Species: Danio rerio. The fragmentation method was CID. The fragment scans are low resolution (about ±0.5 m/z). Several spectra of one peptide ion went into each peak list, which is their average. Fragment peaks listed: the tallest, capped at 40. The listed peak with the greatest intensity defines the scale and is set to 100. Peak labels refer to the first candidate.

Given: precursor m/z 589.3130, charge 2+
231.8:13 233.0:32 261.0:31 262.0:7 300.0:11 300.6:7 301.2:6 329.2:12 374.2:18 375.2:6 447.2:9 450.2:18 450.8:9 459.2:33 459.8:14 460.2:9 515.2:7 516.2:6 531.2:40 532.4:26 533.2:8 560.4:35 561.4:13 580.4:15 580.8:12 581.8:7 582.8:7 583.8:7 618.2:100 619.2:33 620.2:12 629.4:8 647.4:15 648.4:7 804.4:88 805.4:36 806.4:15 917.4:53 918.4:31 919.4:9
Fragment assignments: 233.0 (a(2)) | 261.0 (b(2)) | 300.6 (y(5)-H2O^2+) | 374.2 (b(3)) | 375.2 (b(3) isotope) | 450.2 (y(7)-H2O^2+) | 459.2 (y(7)^2+) | 531.2 (y(4)) | 560.4 (b(4)) | 561.4 (b(4) isotope) | 580.4 (p-H2O^2+) | 618.2 (y(5)) | 619.2 (y(5) isotope) | 629.4 (b(5)-H2O) | 647.4 (b(5)) | 648.4 (b(5) isotope) | 804.4 (y(6)) | 805.4 (y(6) isotope) | 917.4 (y(7)) | 918.4 (y(7) isotope)
Leading candidate: FIIWSPVC(+57.02)R, confident
Chemical formula: C56H84N14O12S; Calculated mass: 1176.6114 Da; Intensity explained: 75%; Cleavages seen: 4 of 8; Residues whose order the peaks leave open: F1-I2, P6-R9